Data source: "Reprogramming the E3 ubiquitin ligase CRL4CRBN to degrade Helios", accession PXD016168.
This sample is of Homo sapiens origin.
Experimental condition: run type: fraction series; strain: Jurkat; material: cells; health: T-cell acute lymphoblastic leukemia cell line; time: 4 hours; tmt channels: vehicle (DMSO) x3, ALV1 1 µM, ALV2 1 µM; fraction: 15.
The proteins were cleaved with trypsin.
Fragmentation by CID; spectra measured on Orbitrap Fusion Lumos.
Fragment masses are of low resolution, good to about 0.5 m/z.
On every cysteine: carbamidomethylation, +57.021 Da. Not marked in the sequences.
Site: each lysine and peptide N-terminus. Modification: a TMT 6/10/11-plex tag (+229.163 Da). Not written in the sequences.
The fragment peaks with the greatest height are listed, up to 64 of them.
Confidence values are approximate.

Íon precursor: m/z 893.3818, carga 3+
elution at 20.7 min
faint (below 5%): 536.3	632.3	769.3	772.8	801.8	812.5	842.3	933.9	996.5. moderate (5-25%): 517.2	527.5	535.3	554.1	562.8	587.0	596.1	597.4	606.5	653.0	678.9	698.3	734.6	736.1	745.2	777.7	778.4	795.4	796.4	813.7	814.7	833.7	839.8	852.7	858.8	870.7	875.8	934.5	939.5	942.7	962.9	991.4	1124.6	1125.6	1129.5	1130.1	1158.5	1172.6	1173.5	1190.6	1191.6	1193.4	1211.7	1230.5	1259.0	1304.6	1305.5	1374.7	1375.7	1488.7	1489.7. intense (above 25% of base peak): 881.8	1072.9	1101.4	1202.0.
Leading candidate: SGGNSYGSGGASYNPGSHGGYGGGSGGGS [0.99]
Formula: C106[13C]4H157N34[15N]O44 | Error: +0.3 ppm | Share of listed intensity explained: 60% | Bond coverage: 14 of 28 | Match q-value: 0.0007 | Protein match: Interleukin enhancer-binding factor 3 (ILF3, Q12906) | Position in protein: 816-844 | Taxon: Homo sapiens | Order taken from the database: S1-S5, G7-S8, G10-A11, P15-H18, G24-S25, G26-S29
Assigned peaks: y8-H2O 517.2 | y8 535.3 | y8 iso1 536.3 | y15^2 596.1 | b12^2 606.5 | b5 632.3 | y16^2 653.0 | y9 698.3 | b14-H2O^2 736.1 | b14^2 745.2 | b6 795.4 | b6 iso1 796.4 | y11 812.5 | b8 939.5 | y23^2 942.7 | b20^2 991.4 | b9 996.5 | b21^2 1072.9 | b22^2 1101.4 | b11 1124.6 | b11 iso1 1125.6 | b23^2 1129.5 | y28-H2O^2 or y15-H2O 1172.6 | y15 1190.6 | y15 iso1 1191.6 | b25^2 1202.0 | b12 1211.7 | y16 1304.6 | y16 iso1 1305.5 | b13 1374.7 | b13 iso1 1375.7 | b14 1488.7 | b14 iso1 1489.7